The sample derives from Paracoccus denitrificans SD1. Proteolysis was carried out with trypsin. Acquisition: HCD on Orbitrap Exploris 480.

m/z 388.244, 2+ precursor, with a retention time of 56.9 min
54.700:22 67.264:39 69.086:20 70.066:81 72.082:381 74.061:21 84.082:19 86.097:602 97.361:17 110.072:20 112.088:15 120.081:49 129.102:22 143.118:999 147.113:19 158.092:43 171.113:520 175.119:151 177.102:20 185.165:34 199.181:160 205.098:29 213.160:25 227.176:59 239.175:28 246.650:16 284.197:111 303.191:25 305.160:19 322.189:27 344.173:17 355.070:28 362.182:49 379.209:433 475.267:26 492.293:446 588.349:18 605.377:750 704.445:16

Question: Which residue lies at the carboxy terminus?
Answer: Arginine (R).

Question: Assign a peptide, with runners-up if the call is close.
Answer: AVLLGFR
Posterior probability: 0.99
Alternative assignments: nothing close

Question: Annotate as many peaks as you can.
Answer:
72.082,imm(V)
86.097,imm(L/I)
112.088,imm(R-NH3)
120.081,imm(F)
143.118,a2
158.092,y1-NH3
171.113,b2
175.119,y1
177.102,int GF-CO
185.165,int VL-CO
199.181,int LL-CO
205.098,int GF
213.160,int VL
227.176,int LL
246.650,y4 2+
284.197,b3
303.191,y5 2+
305.160,y2-NH3
322.189,y2
362.182,y3-NH3
379.209,y3
475.267,y4-NH3
492.293,y4
588.349,y5-NH3
605.377,y5
704.445,y6